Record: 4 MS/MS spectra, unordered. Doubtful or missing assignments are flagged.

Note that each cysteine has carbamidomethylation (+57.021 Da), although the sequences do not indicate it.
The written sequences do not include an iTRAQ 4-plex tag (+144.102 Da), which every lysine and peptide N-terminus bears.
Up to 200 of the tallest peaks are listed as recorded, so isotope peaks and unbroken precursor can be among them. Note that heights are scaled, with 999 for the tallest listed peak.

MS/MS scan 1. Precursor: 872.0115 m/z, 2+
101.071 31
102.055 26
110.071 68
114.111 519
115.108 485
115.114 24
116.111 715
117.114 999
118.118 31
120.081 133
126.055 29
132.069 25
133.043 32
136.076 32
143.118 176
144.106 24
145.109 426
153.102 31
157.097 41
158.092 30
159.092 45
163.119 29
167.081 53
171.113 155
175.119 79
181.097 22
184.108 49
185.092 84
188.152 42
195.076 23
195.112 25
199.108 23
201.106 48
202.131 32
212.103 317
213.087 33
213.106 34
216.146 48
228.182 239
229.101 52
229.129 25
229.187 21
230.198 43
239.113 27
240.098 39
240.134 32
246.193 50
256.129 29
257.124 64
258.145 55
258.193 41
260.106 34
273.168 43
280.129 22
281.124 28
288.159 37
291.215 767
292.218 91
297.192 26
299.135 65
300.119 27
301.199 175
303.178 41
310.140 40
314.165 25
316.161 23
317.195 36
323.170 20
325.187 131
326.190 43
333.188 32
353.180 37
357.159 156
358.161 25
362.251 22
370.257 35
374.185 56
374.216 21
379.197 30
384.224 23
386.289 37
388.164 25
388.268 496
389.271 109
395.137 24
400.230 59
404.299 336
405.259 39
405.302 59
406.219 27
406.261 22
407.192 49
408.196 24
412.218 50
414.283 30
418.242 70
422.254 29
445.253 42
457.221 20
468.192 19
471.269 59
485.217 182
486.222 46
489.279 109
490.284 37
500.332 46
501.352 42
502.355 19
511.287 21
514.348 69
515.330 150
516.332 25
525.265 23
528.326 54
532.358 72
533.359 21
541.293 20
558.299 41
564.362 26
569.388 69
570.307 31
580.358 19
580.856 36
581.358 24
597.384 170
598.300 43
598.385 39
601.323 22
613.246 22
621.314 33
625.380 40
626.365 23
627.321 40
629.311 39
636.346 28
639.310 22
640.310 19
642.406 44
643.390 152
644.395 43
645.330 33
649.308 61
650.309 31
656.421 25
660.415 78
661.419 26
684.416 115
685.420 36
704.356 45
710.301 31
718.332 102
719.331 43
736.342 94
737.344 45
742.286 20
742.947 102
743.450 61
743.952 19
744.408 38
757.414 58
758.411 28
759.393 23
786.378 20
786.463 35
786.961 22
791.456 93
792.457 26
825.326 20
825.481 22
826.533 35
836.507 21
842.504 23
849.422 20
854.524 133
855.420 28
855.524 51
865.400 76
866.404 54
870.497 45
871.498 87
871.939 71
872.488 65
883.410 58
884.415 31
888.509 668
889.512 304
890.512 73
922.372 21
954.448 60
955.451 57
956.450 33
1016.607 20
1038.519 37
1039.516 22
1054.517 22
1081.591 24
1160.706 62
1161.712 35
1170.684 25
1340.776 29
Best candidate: no reliable match

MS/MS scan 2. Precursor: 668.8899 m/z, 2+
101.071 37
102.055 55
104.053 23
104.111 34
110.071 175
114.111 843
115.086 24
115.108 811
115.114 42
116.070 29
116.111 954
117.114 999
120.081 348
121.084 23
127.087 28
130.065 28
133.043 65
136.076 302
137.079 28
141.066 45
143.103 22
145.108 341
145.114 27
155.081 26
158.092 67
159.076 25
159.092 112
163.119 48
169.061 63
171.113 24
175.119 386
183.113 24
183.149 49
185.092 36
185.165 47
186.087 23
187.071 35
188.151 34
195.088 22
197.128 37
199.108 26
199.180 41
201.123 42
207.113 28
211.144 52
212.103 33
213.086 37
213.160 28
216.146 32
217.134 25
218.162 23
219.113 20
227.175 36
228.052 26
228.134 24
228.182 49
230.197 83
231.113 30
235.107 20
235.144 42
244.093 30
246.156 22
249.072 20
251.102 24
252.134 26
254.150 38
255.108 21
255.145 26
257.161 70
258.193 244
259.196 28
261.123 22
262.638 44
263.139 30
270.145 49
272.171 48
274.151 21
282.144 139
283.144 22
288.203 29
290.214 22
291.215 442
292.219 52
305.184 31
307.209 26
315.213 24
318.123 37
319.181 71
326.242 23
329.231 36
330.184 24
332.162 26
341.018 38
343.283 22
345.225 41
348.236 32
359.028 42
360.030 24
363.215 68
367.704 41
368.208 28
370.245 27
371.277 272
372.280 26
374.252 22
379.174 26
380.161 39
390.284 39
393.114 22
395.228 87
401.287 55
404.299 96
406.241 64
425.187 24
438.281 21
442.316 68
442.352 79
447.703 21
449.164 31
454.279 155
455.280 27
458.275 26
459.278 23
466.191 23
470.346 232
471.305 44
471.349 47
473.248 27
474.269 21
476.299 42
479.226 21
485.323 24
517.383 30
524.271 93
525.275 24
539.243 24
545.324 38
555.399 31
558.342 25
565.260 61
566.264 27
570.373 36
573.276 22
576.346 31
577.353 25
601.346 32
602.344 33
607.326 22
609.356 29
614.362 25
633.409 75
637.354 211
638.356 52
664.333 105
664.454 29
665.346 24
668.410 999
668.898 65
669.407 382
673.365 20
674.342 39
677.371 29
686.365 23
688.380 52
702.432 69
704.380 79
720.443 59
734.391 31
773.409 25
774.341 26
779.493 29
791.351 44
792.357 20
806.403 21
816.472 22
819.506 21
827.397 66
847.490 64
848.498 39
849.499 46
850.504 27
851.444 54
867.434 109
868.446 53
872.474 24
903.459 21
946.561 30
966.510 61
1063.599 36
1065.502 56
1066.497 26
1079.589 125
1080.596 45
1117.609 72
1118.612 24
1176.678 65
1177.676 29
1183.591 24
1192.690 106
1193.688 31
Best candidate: LLVTMATGDK
Est. probability: 70%
Runners-up: none of these (prob. 30%)
Marked peaks: 104.053 [imm(M)], 114.111 [reporter], 115.108 [reporter], 115.114 [reporter], 116.111 [reporter], 117.114 [reporter], 145.108 [intact tag], 230.197 [a1+], 258.193 [b1+], 259.196 [b1+ iso1], 291.215 [y1+], 292.219 [y1+ iso1], 332.162 [internal-VTM], 343.283 [a2+], 371.277 [b2+], 372.280 [b2+ iso1], 406.241 [y2+], 442.352 [a3+], 470.346 [b3+], 471.349 [b3+ iso1], 702.432 [b5+], 867.434 [y7+], 966.510 [y8+], 1079.589 [y9+], 1080.596 [y9+ iso1]

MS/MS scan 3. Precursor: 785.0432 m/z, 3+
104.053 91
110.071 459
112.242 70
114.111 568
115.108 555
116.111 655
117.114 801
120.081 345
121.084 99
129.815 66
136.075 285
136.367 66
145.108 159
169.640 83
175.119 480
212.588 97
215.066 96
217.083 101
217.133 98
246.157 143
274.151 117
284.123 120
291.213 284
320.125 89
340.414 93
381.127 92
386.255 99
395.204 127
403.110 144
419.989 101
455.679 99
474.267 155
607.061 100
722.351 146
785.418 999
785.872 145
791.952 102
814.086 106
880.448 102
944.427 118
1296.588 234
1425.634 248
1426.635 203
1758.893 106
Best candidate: unknown

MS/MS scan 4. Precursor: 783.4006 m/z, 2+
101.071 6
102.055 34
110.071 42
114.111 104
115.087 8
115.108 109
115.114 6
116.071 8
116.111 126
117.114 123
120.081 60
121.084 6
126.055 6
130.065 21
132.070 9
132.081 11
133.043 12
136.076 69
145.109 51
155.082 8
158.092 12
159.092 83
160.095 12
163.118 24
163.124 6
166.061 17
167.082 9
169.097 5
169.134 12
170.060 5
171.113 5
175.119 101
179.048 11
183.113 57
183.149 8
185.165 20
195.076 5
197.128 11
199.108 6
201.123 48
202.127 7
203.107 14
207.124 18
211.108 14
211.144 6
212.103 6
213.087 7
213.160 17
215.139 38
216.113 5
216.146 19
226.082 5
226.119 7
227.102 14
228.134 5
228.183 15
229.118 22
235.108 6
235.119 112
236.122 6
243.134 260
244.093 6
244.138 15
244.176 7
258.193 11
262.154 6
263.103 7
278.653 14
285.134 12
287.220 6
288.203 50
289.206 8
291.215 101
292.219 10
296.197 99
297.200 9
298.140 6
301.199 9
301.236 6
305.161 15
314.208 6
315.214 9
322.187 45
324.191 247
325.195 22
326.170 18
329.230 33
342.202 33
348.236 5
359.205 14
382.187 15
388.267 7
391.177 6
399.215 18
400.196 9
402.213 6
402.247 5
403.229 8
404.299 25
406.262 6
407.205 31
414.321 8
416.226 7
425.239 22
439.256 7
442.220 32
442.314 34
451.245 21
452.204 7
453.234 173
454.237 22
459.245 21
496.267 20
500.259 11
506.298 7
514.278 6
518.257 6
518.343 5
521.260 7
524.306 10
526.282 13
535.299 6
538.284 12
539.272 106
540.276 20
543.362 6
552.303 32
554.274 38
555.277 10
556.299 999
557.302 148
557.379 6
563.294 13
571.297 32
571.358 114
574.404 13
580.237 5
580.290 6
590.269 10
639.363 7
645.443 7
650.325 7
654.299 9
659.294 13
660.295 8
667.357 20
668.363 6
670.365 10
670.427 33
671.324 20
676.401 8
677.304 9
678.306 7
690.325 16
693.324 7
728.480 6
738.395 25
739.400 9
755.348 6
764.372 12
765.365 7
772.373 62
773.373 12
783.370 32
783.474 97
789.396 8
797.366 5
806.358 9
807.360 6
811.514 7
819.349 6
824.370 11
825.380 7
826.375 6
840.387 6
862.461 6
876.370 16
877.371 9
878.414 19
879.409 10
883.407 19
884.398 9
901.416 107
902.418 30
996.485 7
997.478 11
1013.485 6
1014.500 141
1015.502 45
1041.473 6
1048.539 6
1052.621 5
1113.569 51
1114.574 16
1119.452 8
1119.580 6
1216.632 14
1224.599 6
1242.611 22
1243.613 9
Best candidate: no reliable match

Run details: Organism: Mus musculus. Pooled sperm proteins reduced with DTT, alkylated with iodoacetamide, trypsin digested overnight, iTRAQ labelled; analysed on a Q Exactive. Experimental condition: material: sperm; itraq mix: Cmtm4 knockout and wild type. Enzyme: trypsin. These spectra were measured on Q Exactive.